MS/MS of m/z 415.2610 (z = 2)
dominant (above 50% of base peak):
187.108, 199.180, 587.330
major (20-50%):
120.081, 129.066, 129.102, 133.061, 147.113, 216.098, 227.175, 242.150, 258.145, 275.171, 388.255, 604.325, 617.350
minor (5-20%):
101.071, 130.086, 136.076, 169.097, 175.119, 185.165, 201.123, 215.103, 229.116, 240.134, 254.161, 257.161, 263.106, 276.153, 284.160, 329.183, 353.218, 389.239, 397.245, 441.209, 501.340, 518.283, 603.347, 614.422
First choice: TNLILQK
Match probability: 99%
Other possibilities: none in contention
Mods: none
Monoisotopic mass: 828.5069 Da
Source protein: Huntingtin interacting protein 1 (Hip1, Q8MQJ8)
Taxon: Drosophila melanogaster
Measured neutral mass: 828.507 Da
Order not fixed by the main ion series: T1-N2
Identified fragments: 101.071 -> immonium Q, 129.102 -> y1-H2O, 130.086 -> y1-NH3, 147.113 -> y1, 216.098 -> b2, 257.161 -> y2-H2O, 258.145 -> y2-NH3, 275.171 -> y2, 329.183 -> b3, 388.255 -> y3, 501.340 -> y4, 614.422 -> y5

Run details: Organism: Drosophila melanogaster. Digested with trypsin. Spectra were acquired by HCD fragmentation; the instrument was Q Exactive.